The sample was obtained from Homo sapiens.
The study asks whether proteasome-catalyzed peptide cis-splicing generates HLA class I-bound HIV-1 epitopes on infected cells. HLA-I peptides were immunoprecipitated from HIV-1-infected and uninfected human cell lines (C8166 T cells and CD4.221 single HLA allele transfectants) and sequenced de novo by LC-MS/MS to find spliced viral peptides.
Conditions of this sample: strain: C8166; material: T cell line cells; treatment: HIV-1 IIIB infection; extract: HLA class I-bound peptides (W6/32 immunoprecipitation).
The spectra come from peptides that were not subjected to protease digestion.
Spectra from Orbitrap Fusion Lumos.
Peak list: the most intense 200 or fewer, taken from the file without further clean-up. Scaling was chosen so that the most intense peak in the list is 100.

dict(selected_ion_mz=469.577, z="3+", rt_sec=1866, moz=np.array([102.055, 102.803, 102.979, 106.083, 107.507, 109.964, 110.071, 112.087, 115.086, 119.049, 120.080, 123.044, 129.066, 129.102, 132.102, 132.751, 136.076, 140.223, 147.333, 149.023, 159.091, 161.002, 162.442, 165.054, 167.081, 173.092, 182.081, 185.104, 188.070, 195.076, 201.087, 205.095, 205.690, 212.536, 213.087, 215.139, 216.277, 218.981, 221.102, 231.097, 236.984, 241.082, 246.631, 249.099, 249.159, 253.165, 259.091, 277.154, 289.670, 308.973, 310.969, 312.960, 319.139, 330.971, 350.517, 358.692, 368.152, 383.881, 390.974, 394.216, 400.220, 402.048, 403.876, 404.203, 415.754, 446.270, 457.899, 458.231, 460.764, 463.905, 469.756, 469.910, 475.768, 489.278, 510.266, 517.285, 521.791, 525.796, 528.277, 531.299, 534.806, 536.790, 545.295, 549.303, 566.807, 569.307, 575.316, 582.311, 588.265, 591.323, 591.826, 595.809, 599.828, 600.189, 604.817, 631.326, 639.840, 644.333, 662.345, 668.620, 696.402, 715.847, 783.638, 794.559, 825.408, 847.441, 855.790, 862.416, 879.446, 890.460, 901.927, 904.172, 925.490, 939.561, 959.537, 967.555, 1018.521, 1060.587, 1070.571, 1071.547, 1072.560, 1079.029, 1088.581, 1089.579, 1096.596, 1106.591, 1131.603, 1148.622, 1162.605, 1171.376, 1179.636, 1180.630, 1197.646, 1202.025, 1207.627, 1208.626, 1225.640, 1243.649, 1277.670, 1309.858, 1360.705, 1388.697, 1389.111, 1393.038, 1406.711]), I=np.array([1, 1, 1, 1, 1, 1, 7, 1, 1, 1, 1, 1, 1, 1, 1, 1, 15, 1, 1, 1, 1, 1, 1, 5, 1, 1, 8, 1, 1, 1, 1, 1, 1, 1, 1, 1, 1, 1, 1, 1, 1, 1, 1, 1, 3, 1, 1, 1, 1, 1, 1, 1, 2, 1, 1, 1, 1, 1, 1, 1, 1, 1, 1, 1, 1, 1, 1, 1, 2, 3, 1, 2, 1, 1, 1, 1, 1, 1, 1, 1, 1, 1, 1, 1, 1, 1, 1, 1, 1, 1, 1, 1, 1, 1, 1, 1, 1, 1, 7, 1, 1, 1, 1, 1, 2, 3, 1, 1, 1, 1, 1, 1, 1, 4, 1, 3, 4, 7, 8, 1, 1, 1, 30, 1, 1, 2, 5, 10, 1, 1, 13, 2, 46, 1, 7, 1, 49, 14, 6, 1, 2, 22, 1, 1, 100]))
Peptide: EEIRYRLQHY (0.99)
Calculated mass: 1405.7102 Da
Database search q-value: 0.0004
Protein: Carbohydrate sulfotransferase 14 (CHST14, Q8NCH0)
Protein positions: 197-206
Precursor neutral mass: 1405.709 Da
Residues the ladder does not order: I3-R4, L7-Q8
Ions assigned: a1 at 102.055, immonium H at 110.071, immonium R-NH3 at 112.087, immonium Y at 136.076, y1 at 182.081, a2 at 231.097, b2-H2O at 241.082, b2 at 259.091, y2 at 319.139, y5++ at 358.692, p-NH3+++ at 463.905, b4-H2O at 510.266, b4 at 528.277, b6 at 847.441, y6-NH3 at 862.416, y6 at 879.446, y7-NH3 at 1018.521, a8 at 1060.587, b8-H2O at 1070.571, b8-NH3 at 1071.547, b8 at 1088.581, b8 iso1 at 1089.579, y8-NH3 at 1131.603, y8 at 1148.622, a9 at 1197.646, b9-H2O at 1207.627, b9-H2O iso1 at 1208.626, b9 at 1225.640, y9 at 1277.670, p at 1406.711